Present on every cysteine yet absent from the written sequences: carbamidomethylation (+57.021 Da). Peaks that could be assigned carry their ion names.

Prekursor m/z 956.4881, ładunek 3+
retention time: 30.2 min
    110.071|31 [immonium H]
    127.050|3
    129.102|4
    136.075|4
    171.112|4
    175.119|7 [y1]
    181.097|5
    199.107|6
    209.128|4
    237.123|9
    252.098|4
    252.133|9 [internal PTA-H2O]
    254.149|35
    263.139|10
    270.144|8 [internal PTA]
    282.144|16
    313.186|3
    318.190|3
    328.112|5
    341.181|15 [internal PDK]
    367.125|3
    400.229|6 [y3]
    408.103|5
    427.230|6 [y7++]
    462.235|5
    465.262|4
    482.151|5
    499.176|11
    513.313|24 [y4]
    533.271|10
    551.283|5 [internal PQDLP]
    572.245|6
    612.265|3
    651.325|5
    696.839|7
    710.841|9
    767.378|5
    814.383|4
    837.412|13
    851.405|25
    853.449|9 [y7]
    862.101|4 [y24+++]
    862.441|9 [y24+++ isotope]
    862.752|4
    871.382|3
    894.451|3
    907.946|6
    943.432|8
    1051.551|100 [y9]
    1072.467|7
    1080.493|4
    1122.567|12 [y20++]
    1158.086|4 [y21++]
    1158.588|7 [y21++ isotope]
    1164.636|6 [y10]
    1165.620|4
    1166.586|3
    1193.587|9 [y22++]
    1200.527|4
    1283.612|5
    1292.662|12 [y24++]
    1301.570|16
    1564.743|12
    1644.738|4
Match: (+42.01)-QLPTAAPDKTEVTGDHIPTPQDLPQR [0.90]
Precursor mass error: -1.3 ppm; Explained intensity: 47%; Protein match: cAMP-regulated phosphoprotein 19 (ARPP19, P56211); Protein positions: 76-101; Organism: Homo sapiens; Measured neutral mass: 2866.442 Da

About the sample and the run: Species sampled: Homo sapiens. Experimental condition: material: primary proximal tubular epithelial cells; method: SILAC spike-in (heavy reference), Q Exactive. Ion dissociation was performed by HCD.